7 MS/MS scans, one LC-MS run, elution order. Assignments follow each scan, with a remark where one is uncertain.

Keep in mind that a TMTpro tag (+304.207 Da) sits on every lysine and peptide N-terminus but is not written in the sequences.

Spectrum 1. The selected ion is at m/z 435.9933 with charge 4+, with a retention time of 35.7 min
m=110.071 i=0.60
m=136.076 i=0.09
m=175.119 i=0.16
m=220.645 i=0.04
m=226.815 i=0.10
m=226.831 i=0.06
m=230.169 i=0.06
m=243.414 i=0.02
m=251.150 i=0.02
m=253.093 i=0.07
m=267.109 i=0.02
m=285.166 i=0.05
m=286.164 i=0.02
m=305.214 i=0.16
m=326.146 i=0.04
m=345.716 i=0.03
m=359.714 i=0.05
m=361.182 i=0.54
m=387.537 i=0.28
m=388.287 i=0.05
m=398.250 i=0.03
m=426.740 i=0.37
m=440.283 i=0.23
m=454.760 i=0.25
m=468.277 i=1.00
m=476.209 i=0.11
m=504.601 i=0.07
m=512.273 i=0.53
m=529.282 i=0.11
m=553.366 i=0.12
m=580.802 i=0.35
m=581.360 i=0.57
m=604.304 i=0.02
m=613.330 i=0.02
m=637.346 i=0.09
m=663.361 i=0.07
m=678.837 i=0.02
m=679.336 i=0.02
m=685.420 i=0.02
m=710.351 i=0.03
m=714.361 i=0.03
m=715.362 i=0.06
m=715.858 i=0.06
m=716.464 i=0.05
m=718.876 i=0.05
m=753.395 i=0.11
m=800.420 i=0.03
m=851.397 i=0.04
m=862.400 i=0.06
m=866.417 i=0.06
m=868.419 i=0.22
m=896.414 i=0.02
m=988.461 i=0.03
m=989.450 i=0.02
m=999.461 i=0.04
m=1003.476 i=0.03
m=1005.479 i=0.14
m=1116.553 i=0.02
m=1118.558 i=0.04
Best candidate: YIHDKDGER
ID confidence: confident
Close rivals: -
Precursor mass error: -0.6 ppm
Observed mass: 1739.944 Da
Order not shown by the fragments: G7-E8
Annotated peaks:
110.071 H immonium
136.076 Y immonium
175.119 y1+
251.150 internal IH
253.093 internal HD
305.214 whole tag
359.714 b3++
361.182 y3+
387.537 y7+++
440.283 a1+
454.760 y5++
468.277 b1+
476.209 y4+
512.273 y6++
553.366 a2+
580.802 y7++
581.360 b2+
637.346 y8++
663.361 internal DKD
800.420 internal HDKD

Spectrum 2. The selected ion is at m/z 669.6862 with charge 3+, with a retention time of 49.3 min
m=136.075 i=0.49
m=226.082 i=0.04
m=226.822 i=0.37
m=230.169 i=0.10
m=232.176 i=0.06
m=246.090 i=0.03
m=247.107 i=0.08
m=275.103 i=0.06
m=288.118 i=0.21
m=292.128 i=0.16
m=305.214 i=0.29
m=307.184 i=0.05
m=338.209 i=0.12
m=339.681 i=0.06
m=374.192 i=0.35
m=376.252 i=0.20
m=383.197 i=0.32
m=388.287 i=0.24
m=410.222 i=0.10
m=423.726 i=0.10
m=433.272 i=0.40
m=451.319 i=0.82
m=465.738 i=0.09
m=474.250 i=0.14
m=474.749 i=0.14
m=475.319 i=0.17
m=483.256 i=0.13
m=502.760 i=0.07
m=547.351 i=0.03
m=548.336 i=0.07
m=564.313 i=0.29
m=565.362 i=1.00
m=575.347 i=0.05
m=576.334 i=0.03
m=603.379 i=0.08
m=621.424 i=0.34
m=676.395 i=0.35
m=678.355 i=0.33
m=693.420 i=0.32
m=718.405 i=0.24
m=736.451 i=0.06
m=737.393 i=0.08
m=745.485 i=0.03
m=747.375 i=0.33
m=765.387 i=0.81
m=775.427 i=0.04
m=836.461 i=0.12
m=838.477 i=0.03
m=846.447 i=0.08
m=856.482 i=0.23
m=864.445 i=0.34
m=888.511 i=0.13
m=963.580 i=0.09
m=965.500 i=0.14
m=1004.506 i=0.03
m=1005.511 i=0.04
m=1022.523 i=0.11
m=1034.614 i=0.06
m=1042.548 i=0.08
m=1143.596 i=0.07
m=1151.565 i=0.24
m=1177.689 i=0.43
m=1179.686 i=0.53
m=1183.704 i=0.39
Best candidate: QMNSVTGEYQNK
ID confidence: confident
Close rivals: -
Precursor mass error: -1.0 ppm
Observed mass: 2006.037 Da
Order not shown by the fragments: none
Annotated peaks:
136.075 Y immonium
246.090 internal MN
288.118 internal TGE
292.128 internal YQ
305.214 whole tag
433.272 b1+
451.319 y1+
547.351 y2-H2O+
548.336 y2-NH3+
564.313 b2+
565.362 y2+
676.395 y3-NH3+
678.355 b3+
693.420 y3+
737.393 a4+
747.375 b4-H2O+
765.387 b4+
838.477 y4-H2O+
846.447 b5-H2O+
856.482 y4+
965.500 b6+
1004.506 b7-H2O+
1005.511 b7-H2O+ isotope
1022.523 b7+
1042.548 y6+
1143.596 y7+
1151.565 b8+
Probable co-eluting peptide: AVQDGLK (2+, m/z 669.91): b2+ 475.319, b3+ 603.379, y3+ 621.424, b4+ 718.405, y4+ 736.451, b5+ 775.427, b6+ 888.511, y6+ 963.580

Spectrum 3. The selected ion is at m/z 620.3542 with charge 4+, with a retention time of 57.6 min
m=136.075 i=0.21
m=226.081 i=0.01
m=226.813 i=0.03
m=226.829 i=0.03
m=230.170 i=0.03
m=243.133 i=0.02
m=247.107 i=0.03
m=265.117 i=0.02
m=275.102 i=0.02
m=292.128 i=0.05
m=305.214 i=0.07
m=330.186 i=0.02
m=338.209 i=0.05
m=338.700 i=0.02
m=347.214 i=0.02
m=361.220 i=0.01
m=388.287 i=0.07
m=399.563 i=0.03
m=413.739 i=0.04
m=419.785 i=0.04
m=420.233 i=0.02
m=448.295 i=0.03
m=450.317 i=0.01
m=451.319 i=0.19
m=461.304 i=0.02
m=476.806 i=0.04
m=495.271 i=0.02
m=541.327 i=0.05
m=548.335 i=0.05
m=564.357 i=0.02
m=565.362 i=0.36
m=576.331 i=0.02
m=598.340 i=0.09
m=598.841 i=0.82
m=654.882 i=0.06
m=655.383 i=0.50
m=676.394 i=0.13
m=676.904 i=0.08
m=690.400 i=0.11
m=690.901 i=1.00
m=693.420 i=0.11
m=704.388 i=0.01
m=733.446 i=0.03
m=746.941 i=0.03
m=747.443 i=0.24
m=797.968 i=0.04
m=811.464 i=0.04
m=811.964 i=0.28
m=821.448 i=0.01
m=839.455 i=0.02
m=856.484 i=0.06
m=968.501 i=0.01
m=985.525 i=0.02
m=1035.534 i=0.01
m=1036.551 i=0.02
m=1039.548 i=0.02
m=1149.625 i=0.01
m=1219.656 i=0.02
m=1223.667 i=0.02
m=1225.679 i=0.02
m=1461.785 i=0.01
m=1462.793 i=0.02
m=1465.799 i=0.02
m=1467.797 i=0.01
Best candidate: TKGGEDLALEYQNK
ID confidence: confident
Close rivals: -
Precursor mass error: -2.8 ppm
Observed mass: 2477.388 Da
Order not shown by the fragments: T1-K2
Annotated peaks:
136.075 Y immonium
243.133 internal LE
292.128 internal YQ
305.214 whole tag
338.700 y3-NH3++
347.214 y3++
419.785 b2++
420.233 y4-NH3++
448.295 b3++
451.319 y1+
476.806 b4++
541.327 b5++
548.335 y2-NH3+
565.362 y2+
598.841 b6++
655.383 b7++
676.394 y3-NH3+
690.901 b8++
693.420 y3+
747.443 b9++
811.964 b10++
839.455 y4-NH3+
856.484 y4+
968.501 y5-NH3+
985.525 y5+

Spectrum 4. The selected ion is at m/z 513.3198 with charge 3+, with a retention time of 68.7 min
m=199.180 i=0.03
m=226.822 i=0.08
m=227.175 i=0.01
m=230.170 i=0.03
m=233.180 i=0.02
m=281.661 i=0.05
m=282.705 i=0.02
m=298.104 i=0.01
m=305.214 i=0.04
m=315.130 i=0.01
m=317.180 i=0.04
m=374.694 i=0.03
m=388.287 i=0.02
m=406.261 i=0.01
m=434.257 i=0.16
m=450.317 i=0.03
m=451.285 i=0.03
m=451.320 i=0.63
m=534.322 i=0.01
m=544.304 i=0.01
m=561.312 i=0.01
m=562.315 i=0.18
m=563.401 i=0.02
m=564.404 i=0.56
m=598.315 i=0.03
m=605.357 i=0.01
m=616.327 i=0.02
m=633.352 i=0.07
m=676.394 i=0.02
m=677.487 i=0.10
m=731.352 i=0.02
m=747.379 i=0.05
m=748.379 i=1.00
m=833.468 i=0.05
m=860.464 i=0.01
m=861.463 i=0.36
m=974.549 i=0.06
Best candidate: EQADLLLK
ID confidence: confident
Close rivals: -
Precursor mass error: +0.2 ppm
Observed mass: 1536.938 Da
Order not shown by the fragments: none
Annotated peaks:
199.180 internal LL-CO
227.175 internal LL
282.705 y2++
305.214 whole tag
315.130 internal QAD
406.261 a1+
434.257 b1+
451.320 y1+
534.322 a2+
544.304 b2-H2O+
562.315 b2+
564.404 y2+
605.357 a3+
616.327 b3-NH3+
633.352 b3+
677.487 y3+
731.352 b4-NH3+
748.379 b4+
833.468 a5+
861.463 b5+
974.549 b6+

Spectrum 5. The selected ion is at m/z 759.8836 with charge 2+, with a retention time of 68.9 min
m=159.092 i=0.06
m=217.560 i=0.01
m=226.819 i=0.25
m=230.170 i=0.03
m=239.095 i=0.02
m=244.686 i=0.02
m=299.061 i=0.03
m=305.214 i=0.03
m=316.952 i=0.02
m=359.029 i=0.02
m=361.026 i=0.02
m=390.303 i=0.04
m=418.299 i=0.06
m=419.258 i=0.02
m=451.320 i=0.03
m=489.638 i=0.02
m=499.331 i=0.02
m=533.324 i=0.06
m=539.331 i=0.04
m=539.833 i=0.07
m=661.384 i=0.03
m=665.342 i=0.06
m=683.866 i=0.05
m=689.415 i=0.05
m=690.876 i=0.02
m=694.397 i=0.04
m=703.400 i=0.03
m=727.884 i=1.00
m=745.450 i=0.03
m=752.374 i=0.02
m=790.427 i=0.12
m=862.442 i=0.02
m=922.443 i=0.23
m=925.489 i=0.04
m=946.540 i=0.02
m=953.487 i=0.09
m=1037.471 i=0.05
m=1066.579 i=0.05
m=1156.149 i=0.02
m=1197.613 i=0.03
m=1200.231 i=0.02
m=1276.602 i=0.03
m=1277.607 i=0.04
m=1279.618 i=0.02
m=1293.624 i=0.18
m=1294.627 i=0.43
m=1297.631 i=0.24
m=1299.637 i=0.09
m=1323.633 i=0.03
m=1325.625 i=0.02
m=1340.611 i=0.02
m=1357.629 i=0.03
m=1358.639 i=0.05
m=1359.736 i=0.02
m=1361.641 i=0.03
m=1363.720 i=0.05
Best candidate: LDGAEYLMM[Oxidation]R
ID confidence: leaning
Close rivals: LDGAEYLM[Oxidation]MR (doubtful)
Same sequence; the site is what is uncertain.
Observed mass: 1517.753 Da
Annotated peaks (first sequence):
305.214 whole tag
390.303 a1+
418.299 b1+
533.324 b2+
661.384 b4+
665.342 y5-CH4SO+
727.884 precursor-CH4SO++
790.427 b5+
922.443 y8-CH4SO+
925.489 a6+
953.487 b6+
1037.471 y9-CH4SO+
1066.579 b7+
1197.613 b8+

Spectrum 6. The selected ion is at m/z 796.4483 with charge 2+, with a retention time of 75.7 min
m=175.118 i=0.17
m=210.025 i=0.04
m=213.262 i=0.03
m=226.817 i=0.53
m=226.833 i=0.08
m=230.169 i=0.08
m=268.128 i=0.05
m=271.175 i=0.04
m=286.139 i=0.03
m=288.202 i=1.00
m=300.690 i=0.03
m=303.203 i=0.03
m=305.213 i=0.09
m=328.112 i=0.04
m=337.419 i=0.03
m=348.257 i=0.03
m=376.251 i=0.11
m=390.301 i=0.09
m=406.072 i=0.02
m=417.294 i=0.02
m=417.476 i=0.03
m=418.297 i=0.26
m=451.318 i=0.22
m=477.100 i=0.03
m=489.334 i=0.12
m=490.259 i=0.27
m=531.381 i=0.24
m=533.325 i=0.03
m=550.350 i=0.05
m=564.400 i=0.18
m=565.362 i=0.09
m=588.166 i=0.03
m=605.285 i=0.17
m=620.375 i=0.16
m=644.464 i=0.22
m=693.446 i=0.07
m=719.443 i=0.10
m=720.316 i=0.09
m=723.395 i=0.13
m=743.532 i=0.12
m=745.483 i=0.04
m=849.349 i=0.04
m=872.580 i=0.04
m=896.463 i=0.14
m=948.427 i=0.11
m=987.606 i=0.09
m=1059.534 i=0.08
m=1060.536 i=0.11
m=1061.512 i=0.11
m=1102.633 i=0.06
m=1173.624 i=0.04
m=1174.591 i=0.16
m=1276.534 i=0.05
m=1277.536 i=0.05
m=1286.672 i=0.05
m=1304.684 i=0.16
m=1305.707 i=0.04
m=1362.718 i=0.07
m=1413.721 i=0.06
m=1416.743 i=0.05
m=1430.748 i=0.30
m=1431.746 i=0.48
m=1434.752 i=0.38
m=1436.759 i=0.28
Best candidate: LLIVEDDSDIR
ID confidence: confident
Close rivals: -
Precursor mass error: +1.9 ppm
Observed mass: 1590.882 Da
Order not shown by the fragments: S8-D9
Annotated peaks:
175.118 y1+
271.175 y2-NH3+
288.202 y2+
305.213 whole tag
390.301 a1+
418.297 b1+
490.259 y4+
531.381 b2+
605.285 y5+
644.464 b3+
720.316 y6+
743.532 b4+
849.349 y7+
872.580 b5+
948.427 y8+
987.606 b6+
1061.512 y9+
1102.633 b7+
1174.591 y10+
1286.672 b9-H2O+
1304.684 b9+

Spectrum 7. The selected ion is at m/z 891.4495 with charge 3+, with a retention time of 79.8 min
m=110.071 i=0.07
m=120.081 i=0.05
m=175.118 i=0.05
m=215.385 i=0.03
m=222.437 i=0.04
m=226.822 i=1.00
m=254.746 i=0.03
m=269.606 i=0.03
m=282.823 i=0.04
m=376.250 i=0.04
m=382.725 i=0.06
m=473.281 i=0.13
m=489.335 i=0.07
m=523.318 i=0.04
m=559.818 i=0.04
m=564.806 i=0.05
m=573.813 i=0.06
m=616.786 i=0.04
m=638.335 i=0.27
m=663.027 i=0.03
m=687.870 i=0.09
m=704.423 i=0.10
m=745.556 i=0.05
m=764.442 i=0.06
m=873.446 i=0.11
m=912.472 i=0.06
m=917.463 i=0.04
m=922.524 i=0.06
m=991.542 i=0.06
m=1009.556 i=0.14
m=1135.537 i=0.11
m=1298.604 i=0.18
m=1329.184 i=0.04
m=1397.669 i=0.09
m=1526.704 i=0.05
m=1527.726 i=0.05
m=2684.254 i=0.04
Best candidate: AITNFASHEVYSMETVDNIAR
ID confidence: confident
Close rivals: -
Precursor mass error: +1.1 ppm
Observed mass: 2671.327 Da
Order not shown by the fragments: T3-N4, F5-A6, S12-M13, E14-D17, N18-A20
Annotated peaks:
110.071 H immonium
120.081 F immonium
175.118 y1+
376.250 b1+
473.281 y4+
489.335 b2+
564.806 b8-H2O++
573.813 b8++
638.335 b9++
687.870 b10++
704.423 b4+
917.463 y8+
922.524 b6+
991.542 b7-H2O+
1009.556 b7+
1135.537 y10+
1298.604 y11+
1397.669 y12+
1526.704 y13+

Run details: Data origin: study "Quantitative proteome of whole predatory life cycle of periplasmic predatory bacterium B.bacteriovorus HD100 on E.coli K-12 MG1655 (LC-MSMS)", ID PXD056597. In terms of species, the sample is from Bdellovibrio bacteriovorus HD100. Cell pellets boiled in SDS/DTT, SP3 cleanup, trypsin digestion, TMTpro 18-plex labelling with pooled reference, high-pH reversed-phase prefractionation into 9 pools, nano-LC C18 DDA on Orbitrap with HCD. The sample: strain: HD100 and K-12 MG1655; material: cell pellet; genotype: wild type; medium: Ca/HEPES buffer. Digested with trypsin. Which instrument? Orbitrap Fusion Lumos.